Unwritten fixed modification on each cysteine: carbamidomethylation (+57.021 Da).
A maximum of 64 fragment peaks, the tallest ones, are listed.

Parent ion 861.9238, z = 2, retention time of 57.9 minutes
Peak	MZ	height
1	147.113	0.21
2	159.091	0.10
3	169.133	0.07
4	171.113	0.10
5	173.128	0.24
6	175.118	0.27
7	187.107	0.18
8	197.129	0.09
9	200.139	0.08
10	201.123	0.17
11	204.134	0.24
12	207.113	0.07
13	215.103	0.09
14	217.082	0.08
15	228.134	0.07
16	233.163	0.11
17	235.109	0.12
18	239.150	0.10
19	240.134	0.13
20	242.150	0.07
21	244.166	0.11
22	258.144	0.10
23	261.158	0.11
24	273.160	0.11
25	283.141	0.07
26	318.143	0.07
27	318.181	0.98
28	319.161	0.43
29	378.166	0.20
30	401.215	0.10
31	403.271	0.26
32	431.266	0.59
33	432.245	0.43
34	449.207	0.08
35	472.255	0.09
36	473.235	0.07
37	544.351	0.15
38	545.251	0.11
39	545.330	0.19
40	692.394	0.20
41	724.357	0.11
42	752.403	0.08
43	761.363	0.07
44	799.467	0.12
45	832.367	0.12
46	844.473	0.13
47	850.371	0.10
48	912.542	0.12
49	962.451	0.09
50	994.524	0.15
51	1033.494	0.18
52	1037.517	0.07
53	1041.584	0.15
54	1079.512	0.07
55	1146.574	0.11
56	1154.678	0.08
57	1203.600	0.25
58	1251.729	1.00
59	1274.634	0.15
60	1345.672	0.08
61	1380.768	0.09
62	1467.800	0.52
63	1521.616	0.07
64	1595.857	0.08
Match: DVYAAGIATHFVDSEK
Est. probability: 99%
Other candidates: nothing close
Error: +4.1 ppm
Bonds covered: 8 of 15
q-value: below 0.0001
Protein match: 3-hydroxyisobutyryl-CoA hydrolase (HIBCH, A0A6J2CRU8)
Residues: 205-220
Fragment annotation: 1203.600 (y(11)); 147.113 (y(1)); 378.166 (b(3)); 1033.494 (y(9)); 187.107 (a(2)); 1274.634 (y(12)); 724.357 (y(6)); 258.144 (y(2)-H2O); 215.103 (b(2)); 962.451 (y(8)); 449.207 (b(4)); 1345.672 (y(13))

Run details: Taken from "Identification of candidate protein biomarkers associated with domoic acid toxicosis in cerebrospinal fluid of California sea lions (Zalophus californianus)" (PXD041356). Species sampled: Zalophus californianus. Post-mortem CSF (100 µg protein) lysed in SDS/TEAB, reduced with DTT, alkylated with chloroacetamide, S-Trap trypsin digestion, C18 cleanup; nano-LC C18 65 min gradient on Orbitrap Fusion Lumos, positive mode, DDA with HCD. The protease here was trypsin. Instrument: Orbitrap Fusion Lumos.